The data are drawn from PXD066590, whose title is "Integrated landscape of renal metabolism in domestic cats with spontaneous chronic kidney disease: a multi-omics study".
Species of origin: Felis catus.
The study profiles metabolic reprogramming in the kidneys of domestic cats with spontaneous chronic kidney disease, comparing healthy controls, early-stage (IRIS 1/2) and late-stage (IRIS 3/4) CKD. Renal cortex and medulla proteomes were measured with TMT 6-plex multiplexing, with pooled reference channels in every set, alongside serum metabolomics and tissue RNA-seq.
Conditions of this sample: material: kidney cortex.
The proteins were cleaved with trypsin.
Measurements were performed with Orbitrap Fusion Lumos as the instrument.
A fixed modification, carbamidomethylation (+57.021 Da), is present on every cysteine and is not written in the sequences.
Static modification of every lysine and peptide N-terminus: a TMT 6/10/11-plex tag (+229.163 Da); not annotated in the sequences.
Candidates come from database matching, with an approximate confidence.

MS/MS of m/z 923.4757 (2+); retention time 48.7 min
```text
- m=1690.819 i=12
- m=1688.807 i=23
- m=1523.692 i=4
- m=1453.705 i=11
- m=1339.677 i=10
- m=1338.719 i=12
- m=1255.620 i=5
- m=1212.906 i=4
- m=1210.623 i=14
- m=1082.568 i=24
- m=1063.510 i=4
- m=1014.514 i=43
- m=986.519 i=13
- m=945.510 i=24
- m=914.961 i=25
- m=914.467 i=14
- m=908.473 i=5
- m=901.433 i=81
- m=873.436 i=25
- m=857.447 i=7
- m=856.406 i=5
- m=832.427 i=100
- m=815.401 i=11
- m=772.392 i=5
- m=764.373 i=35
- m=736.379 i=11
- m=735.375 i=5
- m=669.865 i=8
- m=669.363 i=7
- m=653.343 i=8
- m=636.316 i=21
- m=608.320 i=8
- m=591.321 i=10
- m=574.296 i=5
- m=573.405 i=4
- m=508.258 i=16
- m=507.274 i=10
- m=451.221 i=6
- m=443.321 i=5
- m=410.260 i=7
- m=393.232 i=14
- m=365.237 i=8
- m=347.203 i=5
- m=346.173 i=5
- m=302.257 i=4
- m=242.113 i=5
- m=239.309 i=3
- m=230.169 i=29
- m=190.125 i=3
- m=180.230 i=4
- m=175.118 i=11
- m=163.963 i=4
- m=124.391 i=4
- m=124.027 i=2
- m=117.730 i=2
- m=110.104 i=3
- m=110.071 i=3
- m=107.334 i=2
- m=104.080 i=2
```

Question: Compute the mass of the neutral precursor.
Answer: In daltons, 1844.937, from (m/z − 1.00728) × 2.

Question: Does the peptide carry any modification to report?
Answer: No, nothing to report.

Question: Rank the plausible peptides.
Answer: YNEQHIPGSPFTAR
Estimated confidence: high, 99%

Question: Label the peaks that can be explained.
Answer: y1 at 175.12 | y3 at 347.20 | y5 at 591.32 | y7 at 735.38 | y8 at 832.43 | y9 at 945.51 | y10 at 1082.57 | y11 at 1210.62 | y12 at 1339.68 | y13 at 1453.71 | b1 at 393.23 | b2 at 507.27 | b3 at 636.32 | b4 at 764.37 | b5 at 901.43 | b6 at 1014.51 | b9 at 1255.62 | y5-NH3 at 574.30 | y8-NH3 at 815.40 | a1 at 365.24 | a3 at 608.32 | a4 at 736.38 | a5 at 873.44 | a6 at 986.52 | precursor-H2O++ at 914.47 | precursor-NH3++ at 914.96 | int. PGS at 242.11 | int. PFT at 346.17 | immonium H at 110.07 | tag ion at 230.17

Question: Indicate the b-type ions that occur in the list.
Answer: b1, b2, b3, b4, b5, b6 and b9.